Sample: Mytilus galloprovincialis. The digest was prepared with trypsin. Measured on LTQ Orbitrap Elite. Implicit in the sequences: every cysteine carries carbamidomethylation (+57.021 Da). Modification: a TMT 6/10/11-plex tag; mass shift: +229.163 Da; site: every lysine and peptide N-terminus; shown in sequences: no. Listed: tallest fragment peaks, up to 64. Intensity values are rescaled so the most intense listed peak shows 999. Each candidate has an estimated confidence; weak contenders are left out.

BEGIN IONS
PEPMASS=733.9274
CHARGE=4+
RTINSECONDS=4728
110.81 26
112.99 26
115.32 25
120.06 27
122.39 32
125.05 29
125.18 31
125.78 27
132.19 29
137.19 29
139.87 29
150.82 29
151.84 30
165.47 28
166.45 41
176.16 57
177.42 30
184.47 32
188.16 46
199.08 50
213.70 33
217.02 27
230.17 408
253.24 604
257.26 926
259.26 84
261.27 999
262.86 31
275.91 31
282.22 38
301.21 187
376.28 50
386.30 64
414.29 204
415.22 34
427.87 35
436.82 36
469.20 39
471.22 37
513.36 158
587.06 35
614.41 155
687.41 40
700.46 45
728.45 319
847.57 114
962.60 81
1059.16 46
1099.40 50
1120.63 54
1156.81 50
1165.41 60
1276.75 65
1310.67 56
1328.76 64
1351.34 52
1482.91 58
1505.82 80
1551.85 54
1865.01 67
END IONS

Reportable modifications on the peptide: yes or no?
None.

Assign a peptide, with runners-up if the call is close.
AIVTNPSGTKNDTNVDNKK
Conf.: very high
Runners-up: none

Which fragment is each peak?
230.17 intact tag, 728.45 b5, 414.29 b2, 301.21 b1, 513.36 b3, 614.41 b4, 847.57 y3, 962.60 y4, 1505.82 y9, 1276.75 y7, 386.30 a2, 376.28 y1, 700.46 a5

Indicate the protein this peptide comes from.
Calponin-homology (CH) domain-containing protein (MGAL_10B092334B, A0A8B6CEG0), residues 1426 to 1444.

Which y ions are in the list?
y1, y3, y4, y7 and y9.